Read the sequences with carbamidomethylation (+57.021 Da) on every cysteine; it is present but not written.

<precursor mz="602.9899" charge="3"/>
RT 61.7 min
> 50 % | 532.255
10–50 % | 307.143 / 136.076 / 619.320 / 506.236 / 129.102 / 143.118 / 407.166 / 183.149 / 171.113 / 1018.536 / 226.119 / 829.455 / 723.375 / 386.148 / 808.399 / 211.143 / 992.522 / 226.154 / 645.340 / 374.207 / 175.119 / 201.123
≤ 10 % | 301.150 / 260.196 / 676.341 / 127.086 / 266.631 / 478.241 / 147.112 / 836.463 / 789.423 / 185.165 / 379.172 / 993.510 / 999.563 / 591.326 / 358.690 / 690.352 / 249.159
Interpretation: VAPGDHVIPLYIPQCK
Certainty: near certain, 99%
Lower-ranked matches: nothing close
PTMs: only the fixed ones
Intensity explained: 75%
Source protein: S-(hydroxymethyl)glutathione dehydrogenase (DPMN_032745, A0A9D4M778)
Protein positions: 85-100
Taxon: Dreissena polymorpha
Order taken from the database: V1-A2, P3-V7, P9-L10, P13-Q14
Peaks accounted for: 129.102: y1-H2O; 136.076: imm(Y); 143.118: a2; 147.112: y1; 171.113: b2; 183.149: int. IP-CO; 211.143: int. IP; 226.119: int. PQ; 266.631: y4²⁺; 307.143: y2; 374.207: int. PLY; 386.148: int. PQC; 407.166: int. PGDH; 506.236: int. PGDHV; 532.255: y4; 619.320: int. PGDHVI; 645.340: y5; 676.341: b7; 789.423: b8; 808.399: y6; 999.563: b10; 1018.536: y8

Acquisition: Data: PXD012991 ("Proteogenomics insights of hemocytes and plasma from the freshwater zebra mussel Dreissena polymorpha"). The sample is from Dreissena polymorpha. Peptides were generated by digestion with trypsin. MS/MS acquired on Q Exactive.